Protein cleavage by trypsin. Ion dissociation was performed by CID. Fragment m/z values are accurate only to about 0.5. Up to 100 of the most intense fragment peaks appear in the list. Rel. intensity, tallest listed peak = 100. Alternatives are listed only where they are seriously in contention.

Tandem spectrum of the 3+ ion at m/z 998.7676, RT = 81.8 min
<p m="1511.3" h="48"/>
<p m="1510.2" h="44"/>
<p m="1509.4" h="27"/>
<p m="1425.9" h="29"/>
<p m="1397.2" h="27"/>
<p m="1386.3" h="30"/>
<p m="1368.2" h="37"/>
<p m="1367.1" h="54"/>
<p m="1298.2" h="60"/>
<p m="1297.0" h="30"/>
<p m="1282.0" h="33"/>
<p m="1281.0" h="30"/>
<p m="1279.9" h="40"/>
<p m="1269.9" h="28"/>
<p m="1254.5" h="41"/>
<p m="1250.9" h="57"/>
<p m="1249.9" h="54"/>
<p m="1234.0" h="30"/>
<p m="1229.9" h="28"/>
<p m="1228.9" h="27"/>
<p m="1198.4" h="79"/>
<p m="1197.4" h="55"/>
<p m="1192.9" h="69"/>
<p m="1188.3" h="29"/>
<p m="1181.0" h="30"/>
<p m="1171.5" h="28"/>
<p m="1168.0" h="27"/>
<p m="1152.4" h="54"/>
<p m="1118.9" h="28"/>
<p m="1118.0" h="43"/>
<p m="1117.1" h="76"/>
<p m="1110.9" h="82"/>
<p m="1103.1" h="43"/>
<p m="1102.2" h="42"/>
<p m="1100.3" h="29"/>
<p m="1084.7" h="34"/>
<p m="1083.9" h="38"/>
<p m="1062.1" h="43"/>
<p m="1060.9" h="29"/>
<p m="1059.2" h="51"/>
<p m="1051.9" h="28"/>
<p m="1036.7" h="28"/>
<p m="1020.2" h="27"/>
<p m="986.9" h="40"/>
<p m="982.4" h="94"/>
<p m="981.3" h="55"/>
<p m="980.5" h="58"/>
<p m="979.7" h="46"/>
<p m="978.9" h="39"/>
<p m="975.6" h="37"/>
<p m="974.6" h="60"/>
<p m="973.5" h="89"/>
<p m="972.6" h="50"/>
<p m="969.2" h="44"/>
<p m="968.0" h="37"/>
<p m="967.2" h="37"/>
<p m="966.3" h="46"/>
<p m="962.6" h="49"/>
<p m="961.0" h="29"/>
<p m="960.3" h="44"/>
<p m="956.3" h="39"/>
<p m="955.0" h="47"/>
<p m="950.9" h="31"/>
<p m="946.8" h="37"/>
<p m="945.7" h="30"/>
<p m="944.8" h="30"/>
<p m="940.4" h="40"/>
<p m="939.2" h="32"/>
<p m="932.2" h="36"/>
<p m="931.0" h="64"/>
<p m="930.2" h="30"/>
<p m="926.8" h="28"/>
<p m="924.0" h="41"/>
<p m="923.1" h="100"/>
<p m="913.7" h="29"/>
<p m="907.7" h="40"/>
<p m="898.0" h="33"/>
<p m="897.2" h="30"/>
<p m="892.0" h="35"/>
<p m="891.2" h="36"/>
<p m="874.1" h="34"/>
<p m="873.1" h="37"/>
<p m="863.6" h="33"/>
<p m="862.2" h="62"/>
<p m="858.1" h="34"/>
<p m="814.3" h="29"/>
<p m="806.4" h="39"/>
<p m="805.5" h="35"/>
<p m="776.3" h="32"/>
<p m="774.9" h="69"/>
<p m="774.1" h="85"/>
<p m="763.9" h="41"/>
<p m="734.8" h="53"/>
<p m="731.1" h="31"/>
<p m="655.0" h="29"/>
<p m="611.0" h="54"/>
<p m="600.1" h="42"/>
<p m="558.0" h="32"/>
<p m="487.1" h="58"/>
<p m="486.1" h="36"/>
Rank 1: MNELLSDEGKDFFTSYDEVYDSFDK (confidence 99%)
Modifications: none | Calculated mass: 2993.2801 Da | Precursor error: +0.3 ppm | Bonds covered: 8 of 24 | Precursor neutral mass: 2993.281 Da
Ions assigned: 774.1 [y6] | 1110.9 [b19^2+] | 1117.1 [y9] | 1197.4 [y20^2+] | 611.0 [y5] | 1367.1 [y11 or b23^2+] | 1249.9 [b21^2+] | 734.8 [y12^2+] | 1118.0 [y9 13C] | 873.1 [y7] | 939.2 [y15^2+ or b16^2+] | 930.2 [b16-18^2+ or y15-18^2+] | 1188.3 [y20-18^2+] | 814.3 [b14^2+] | 1100.3 [b10-17 or y9-17] | 1509.4 [b13-17]